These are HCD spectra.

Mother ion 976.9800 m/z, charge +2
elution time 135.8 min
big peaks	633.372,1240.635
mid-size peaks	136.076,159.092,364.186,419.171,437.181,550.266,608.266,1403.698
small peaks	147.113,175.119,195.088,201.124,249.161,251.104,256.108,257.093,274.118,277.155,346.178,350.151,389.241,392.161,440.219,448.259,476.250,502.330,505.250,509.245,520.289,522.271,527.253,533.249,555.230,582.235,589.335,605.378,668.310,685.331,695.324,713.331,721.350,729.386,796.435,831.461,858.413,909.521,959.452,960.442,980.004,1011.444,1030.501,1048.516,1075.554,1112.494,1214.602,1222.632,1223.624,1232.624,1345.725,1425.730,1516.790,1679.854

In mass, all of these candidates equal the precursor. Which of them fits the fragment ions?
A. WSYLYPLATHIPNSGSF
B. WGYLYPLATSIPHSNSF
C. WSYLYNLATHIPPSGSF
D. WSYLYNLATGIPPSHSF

Select A (WSYLYPLATHIPNSGSF). Matched fragment ions of the b and y series: 14 for A, 0 for B, 8 for C and 8 for D.

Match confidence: 99%
Identified fragments:
1240.635	y12
633.372	int(PLATHI)
419.171	b3-H2O
136.076	Imm-Y
608.266	y6
1403.698	y13
437.181	b3
159.092	Imm-W
550.266	b4
364.186	int(SYL)
274.118	b2
277.155	int(YL)
520.289	int(PLATH)
256.108	b2-H2O
685.331	a5
713.331	b5
522.271	a4
959.452	y9
1516.790	y14
721.350	y7
1030.501	y10
527.253	int(SYLY)
249.161	int(YL-CO)
1223.624	y12-NH3
858.413	y8
251.104	int(SY)
1222.632	y12-H2O
1679.854	y15
440.219	int(YLY)
695.324	b5-H2O
1232.624	b10
1214.602	b10-H2O
346.178	int(SYL-H2O)